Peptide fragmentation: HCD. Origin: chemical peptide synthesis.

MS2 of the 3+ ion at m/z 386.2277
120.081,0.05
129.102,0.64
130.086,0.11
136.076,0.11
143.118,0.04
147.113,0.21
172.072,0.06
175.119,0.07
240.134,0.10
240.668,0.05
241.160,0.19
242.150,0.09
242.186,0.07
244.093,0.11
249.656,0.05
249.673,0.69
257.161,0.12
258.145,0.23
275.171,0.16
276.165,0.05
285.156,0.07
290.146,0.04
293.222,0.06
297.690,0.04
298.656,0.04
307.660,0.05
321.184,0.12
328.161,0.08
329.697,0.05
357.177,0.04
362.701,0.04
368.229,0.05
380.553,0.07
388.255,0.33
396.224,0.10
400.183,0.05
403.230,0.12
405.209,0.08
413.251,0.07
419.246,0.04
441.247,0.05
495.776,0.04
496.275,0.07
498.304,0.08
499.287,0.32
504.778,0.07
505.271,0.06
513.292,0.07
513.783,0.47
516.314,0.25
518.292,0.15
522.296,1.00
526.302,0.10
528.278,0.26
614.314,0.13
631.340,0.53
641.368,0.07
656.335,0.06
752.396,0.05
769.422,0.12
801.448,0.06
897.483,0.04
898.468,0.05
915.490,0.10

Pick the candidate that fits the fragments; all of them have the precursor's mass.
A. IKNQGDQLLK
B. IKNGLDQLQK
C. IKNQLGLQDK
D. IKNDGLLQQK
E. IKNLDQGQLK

Answer: B

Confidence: secure
Assigned peaks: 147.113 -> y1 +K; 275.171 -> y2 +Q; 388.255 -> y3 +L; 516.314 -> y4 +Q; 631.340 -> y5 +D; 801.448 -> y7 +GL; 915.490 -> y8 +N; 522.296 -> y9++ +K; 242.186 -> b2 +IK; 413.251 -> b4 +NG; 641.368 -> b6 +LD; 321.184 -> b6++; 769.422 -> b7 +Q; 129.102 -> y1-H2O; 130.086 -> y1-NH3; 257.161 -> y2-H2O; 258.145 -> y2-NH3; 498.304 -> y4-H2O; 499.287 -> y4-NH3; 614.314 -> y5-NH3; 307.660 -> y5-NH3++; 897.483 -> y8-H2O; 898.468 -> y8-NH3; 513.292 -> y9-H2O++; 513.783 -> y9-NH3++; 396.224 -> b4-NH3; 752.396 -> b7-NH3; 380.553 -> parent-NH3+++; 172.072 -> int NG; 242.150 -> int QL; 244.093 -> int DQ; 285.156 -> int NGL; 357.177 -> int LDQ; 400.183 -> int NGLD